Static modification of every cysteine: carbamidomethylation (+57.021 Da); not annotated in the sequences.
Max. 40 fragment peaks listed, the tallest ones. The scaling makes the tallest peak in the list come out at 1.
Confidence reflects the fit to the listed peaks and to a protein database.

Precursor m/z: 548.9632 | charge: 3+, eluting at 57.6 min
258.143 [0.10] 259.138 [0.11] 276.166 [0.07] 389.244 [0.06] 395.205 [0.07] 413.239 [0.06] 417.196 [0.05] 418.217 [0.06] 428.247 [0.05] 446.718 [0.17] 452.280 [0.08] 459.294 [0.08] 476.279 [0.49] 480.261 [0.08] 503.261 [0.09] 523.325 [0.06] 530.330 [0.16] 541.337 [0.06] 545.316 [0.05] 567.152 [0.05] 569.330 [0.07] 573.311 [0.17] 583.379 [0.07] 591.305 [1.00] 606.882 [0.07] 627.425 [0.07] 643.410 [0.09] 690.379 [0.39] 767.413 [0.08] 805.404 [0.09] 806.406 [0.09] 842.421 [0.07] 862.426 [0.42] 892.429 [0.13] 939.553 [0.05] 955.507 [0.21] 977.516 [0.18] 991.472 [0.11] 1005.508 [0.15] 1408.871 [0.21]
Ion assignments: 276.166: y2 | 389.244: y3 | 476.279: y4 | 591.305: y5 | 690.379: y6 | 805.404: y7 | 862.426: y8 | 991.472: y9 | 583.379: b5 | 955.507: b9 | 259.138: y2-NH3 | 452.280: b4-H2O | 413.239: internal-DLLA | 417.196: internal-DSLT
Putative peptide: IKDLLAEGDVDSLTR - 0.99
Calculated monoisotopic mass: 1643.8730 Da
Error: -3.2 ppm
Matched intensity: 56%
Precursor neutral mass: 1643.868 Da

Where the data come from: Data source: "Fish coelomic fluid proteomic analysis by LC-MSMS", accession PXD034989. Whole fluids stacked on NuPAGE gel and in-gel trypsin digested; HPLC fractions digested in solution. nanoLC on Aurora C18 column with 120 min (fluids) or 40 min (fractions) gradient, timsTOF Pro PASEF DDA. Proteins were cut into peptides with trypsin. The mass spectrometer used for acquisition was timsTOF Pro.